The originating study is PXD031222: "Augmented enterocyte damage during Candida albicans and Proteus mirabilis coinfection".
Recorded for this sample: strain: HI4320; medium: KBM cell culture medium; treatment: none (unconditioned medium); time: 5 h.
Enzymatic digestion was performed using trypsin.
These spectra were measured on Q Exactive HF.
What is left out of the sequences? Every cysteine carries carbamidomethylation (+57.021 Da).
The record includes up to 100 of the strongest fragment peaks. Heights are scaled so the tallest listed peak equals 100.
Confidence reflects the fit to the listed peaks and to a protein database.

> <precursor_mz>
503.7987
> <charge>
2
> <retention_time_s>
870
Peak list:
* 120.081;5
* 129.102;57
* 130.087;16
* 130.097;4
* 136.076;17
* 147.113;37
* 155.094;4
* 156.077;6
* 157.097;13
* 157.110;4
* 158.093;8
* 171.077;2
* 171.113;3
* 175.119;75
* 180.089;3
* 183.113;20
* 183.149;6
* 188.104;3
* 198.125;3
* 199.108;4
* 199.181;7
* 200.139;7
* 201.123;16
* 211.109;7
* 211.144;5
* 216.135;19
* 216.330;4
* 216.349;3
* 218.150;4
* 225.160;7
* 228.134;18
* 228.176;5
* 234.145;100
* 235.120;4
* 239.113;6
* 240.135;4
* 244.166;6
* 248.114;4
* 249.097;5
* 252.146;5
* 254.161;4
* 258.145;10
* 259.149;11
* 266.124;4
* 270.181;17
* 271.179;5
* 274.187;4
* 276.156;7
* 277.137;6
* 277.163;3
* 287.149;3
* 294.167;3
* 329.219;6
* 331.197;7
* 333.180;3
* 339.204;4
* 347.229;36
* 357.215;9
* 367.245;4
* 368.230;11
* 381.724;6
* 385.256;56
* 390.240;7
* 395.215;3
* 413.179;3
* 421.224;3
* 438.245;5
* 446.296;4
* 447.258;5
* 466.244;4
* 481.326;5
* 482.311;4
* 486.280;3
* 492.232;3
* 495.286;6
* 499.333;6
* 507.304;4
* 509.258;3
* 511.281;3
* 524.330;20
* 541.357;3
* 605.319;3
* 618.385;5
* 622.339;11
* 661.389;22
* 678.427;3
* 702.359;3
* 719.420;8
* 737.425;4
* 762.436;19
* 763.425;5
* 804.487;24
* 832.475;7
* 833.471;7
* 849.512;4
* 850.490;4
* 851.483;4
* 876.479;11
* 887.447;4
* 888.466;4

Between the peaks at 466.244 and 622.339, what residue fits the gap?
The gap amounts to 156.095; the matching residue is arginine (R) at residue mass 156.101.

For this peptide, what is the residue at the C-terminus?
R, arginine.

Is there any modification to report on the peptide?
No reportable modification.

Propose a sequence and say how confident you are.
LNTHRPIR (99%)

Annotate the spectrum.
175.119: y1 | 385.256: y3 | 541.357: y4 | 271.179: y4^2 | 678.427: y5 | 390.240: y6^2 | 447.258: y7^2 | 228.134: b2 | 466.244: b4 | 622.339: b5 | 832.475: b7 | 157.110: y1-H2O | 158.093: y1-NH3 | 367.245: y3-H2O | 368.230: y3-NH3 | 524.330: y4-NH3 | 661.389: y5-NH3 | 331.197: y5-NH3^2 | 762.436: y6-NH3 | 381.724: y6-NH3^2 | 876.479: y7-NH3 | 438.245: y7-H2O^2 | 211.109: b2-NH3 | 605.319: b5-NH3 | 702.359: b6-NH3 | 200.139: a2 | 804.487: a7 | 495.286: precursor-NH3^2 | 395.215: internal THR | 509.258: internal NTHR | 833.471: b7 M+1

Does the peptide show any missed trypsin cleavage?
None were missed.

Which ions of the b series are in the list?
b2, b4, b5 and b7.

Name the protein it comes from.
Bifunctional chorismate mutase/prephenate dehydratase (pheA, B4EUX1, Proteus mirabilis), residues 39 to 46.

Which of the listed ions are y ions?
y1, y3, y4, y5, y6 and y7.